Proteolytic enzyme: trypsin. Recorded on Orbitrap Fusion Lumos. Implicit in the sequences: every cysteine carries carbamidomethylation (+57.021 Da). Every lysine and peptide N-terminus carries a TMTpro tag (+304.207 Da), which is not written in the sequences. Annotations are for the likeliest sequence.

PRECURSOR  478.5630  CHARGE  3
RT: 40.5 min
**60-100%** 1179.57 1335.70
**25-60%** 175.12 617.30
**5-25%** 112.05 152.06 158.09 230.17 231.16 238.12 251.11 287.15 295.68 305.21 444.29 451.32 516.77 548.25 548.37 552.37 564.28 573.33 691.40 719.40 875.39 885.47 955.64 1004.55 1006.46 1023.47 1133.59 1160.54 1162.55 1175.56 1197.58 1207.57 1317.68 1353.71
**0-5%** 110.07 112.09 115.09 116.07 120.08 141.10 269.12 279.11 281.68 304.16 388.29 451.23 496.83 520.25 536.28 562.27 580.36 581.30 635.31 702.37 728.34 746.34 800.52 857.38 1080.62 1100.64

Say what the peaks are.
immonium R-NH3 112.09
immonium F 120.08
y1-NH3 158.09
y1 175.12
b1++ 231.16
b2++ 295.68
y2 304.16
intact tag 305.21
y3 451.23
b6-H3PO4++ 516.77
y4-H3PO4 520.25
b2-NH3 573.33
b7-H3PO4++ 581.30
y5-H3PO4 617.30
a3 691.40
b3-NH3 702.37
b3 719.40
y6-H3PO4 746.34
y7-H3PO4 875.39
b5-H3PO4 885.47

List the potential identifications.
{"REEPS(ph)FER": 0.99}

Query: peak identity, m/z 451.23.
The m/z 451.23 peak is y3, meaning the last 3 residues (FER), charge 1+.

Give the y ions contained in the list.
y1, y2 and y3.